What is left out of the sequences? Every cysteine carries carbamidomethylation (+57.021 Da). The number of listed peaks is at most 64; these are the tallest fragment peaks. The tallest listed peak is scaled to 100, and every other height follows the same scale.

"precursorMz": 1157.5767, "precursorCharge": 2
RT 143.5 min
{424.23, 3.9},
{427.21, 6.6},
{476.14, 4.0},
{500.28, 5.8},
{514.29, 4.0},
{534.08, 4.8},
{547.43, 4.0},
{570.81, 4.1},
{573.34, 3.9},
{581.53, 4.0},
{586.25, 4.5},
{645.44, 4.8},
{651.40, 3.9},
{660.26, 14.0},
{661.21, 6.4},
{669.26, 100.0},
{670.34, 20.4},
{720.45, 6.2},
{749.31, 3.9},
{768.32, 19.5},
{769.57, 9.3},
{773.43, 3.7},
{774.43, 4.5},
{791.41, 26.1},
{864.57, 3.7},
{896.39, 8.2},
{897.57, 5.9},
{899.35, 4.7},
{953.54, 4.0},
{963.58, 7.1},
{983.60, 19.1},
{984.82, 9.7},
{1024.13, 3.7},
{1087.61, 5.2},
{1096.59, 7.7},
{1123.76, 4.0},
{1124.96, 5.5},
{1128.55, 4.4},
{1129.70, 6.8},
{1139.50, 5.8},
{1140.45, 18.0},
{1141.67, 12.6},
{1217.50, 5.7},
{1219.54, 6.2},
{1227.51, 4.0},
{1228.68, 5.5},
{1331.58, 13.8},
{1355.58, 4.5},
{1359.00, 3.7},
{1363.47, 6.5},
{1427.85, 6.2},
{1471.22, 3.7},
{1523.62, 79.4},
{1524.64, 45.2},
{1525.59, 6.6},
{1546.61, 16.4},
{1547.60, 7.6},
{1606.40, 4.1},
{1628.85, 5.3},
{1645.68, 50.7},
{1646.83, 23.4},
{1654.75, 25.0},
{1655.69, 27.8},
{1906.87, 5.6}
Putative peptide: AFEQAIMPAQMLSQVPYFSR (prob. 99%)
Modified residues: none | Share of listed intensity explained: 71% | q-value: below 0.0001 | Residues the ladder does not order: A1-Q4, A5-I6, P8-A9, P16-R20
Assigned peaks:
- y5+, 669.26
- y13+, 1523.62
- b15+, 1645.68
- y13+ M+1, 1524.64
- y14+ M+1, 1655.69
- b7+, 791.41
- y14+, 1654.75
- b15+ M+1, 1646.83
- y5+ M+1, 670.34
- y6+, 768.32
- y8+, 983.60
- b14+, 1546.61
- b6+, 660.26
- b12+, 1331.58
- y7+, 896.39
- y9+, 1096.59
- b14+ M+1, 1547.60
- b6+ M+1, 661.21
- y7+ M+1, 897.57
- b15-NH3+, 1628.85
- y11+, 1355.58
- y10+, 1227.51
- b4+, 476.14
- y5-H2O+, 651.40
- b7-H2O+, 773.43

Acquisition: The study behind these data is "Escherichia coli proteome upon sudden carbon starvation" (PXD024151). The sample analysed here came from Escherichia coli. Sample conditions: material: cells. The protease here was trypsin. The spectra come from LTQ Orbitrap Elite, and fragmentation was by CID. Fragment m/z values are accurate only to about 0.5.